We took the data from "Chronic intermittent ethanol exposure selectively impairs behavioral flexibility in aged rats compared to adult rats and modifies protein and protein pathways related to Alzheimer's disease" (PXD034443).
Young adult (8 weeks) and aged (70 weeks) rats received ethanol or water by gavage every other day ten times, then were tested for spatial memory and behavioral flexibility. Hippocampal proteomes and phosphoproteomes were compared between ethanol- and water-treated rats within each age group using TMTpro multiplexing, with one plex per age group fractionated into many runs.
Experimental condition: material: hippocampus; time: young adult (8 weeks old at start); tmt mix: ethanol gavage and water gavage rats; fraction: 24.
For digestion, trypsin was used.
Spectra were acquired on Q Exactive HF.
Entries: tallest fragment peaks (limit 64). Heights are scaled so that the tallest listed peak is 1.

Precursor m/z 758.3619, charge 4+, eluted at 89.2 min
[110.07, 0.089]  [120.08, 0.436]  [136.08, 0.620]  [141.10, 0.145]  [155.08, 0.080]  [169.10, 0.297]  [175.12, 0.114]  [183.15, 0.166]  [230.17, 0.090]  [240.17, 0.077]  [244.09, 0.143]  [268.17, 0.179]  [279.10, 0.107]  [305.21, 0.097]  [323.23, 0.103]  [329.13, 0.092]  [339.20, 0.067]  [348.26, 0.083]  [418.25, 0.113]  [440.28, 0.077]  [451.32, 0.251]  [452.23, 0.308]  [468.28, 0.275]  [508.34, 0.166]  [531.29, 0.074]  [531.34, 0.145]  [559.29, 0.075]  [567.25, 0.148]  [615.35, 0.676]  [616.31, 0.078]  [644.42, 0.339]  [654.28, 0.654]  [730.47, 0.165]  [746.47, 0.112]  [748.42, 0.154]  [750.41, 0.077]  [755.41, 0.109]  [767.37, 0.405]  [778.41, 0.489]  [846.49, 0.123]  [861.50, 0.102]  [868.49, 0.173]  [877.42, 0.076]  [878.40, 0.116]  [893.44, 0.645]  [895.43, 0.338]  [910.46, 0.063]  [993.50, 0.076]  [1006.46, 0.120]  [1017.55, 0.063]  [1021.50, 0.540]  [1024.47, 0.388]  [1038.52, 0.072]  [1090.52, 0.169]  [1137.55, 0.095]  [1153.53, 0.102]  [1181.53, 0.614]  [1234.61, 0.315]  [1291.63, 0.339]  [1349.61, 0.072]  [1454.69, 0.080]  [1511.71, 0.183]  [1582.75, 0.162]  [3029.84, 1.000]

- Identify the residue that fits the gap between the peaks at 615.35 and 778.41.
  A difference of 163.06 is observed; it matches tyrosine (Y), residue mass 163.06.

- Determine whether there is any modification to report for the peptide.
  Yes, the peptide has a TMTpro tag on the N-terminus and carbamidomethylation on C6.

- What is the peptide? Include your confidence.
  (tmtpro)-YFYDQC(cam)PAVAGYGPIEQLSDYNR
How sure: 99%

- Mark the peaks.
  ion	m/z
imm. F	120.08
imm. Y	136.08
internal PA-CO	141.10
internal GP	155.08
internal PA	169.10
y1	175.12
internal DQ	244.09
internal PAV	268.17
internal YD	279.10
cleaved tag	305.21
internal C(cam)PA	329.13
internal PAVA	339.20
a1	440.28
y3	452.23
b1	468.28
internal PAVAGY	559.29
y4	567.25
b2	615.35
y5	654.28
a3	750.41
y6	767.37
b3	778.41
y7-H2O	877.42
y7-NH3	878.40
b4	893.44
y7	895.43
a5	993.50
y8-H2O	1006.46
b5	1021.50
y8	1024.47
y9	1137.55
a6	1153.53
b6	1181.53
y10	1234.61
y11	1291.63
b8	1349.61
y12	1454.69
y13	1511.71
y14	1582.75

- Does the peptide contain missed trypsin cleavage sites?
  No, none.

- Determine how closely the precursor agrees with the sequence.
  We calculate m/z 758.3620, so the error is -0.2 ppm.